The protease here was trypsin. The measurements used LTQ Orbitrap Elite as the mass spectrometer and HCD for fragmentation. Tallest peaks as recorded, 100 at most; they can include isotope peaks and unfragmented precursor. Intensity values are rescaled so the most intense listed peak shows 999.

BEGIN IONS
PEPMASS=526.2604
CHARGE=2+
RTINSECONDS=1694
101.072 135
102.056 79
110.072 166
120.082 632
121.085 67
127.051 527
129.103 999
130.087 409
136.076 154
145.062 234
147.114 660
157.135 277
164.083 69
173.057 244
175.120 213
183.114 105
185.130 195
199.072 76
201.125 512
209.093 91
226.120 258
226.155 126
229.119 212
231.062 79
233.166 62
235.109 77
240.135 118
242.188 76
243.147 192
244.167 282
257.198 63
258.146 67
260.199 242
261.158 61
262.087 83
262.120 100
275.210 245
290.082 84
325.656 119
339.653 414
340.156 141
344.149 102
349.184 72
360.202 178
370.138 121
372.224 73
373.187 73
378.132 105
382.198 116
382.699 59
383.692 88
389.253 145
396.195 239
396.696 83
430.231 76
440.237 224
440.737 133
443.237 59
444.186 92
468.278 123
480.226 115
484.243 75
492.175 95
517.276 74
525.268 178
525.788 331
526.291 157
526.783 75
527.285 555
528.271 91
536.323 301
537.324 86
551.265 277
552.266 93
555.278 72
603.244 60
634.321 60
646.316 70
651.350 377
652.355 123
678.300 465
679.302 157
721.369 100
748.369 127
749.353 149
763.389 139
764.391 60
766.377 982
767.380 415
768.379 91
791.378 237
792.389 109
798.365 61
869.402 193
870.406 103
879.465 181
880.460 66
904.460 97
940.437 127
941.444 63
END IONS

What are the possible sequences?
GDIDDFNKK, 0.99

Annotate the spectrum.
- 129.103: y1-H2O
- 766.377: y6
- 147.114: y1
- 120.082: F immonium
- 767.380: y6+i
- 130.087: y1-NH3
- 651.350: y5
- 536.323: y4
- 275.210: y2
- 173.057: b2
- 145.062: a2
- 440.237: y7(2+)
- 879.465: y7
- 749.353: y6-NH3
- 389.253: y3
- 440.737: y7(2+)+i
- 748.369: y6-H2O
- 652.355: y5+i
- 378.132: int. DDF
- 344.149: int. DID
- 492.175: int. DDFN
- 768.379: y6+2i
- 383.692: y6(2+)
- 537.324: y4+i
- 372.224: y3-NH3
- 258.146: a3
- 121.085: F immonium+i
- 257.198: y2-H2O
- 634.321: y5-NH3

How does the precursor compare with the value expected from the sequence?
theoretical_mz=526.2564; error=+7.7 ppm.

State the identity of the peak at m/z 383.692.
That peak, m/z 383.692, is y6(2+): the last 6 residues (DDFNKK), charge 2+.